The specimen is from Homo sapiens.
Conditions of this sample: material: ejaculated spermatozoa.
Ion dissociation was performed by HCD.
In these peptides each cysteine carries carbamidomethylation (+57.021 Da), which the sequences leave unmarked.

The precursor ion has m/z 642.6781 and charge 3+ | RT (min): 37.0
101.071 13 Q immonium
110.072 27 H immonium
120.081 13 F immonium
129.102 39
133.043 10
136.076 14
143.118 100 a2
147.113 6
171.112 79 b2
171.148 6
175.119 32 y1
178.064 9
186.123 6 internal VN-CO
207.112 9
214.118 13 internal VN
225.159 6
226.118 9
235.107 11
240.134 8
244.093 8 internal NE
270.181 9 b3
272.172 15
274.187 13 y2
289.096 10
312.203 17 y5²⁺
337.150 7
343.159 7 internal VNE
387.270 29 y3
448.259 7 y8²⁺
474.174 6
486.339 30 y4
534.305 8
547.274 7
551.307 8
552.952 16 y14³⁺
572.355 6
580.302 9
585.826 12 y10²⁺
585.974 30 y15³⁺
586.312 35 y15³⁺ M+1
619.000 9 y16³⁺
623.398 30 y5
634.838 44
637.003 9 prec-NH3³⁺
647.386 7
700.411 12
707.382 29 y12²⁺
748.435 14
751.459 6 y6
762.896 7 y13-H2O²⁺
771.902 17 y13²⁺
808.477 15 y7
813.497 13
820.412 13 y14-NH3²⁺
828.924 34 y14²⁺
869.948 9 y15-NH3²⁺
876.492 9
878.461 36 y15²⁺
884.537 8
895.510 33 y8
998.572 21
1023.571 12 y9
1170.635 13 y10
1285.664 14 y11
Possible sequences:
1. AVVNEKDFQSGQHVIVR | 0.99
Theoretical neutral mass: 1925.0119 Da | Intensity explained: 70% | Protein match: Vesicle-fusing ATPase (NSF, P46459) | Location: 22-38 | Order not shown by the fragments: none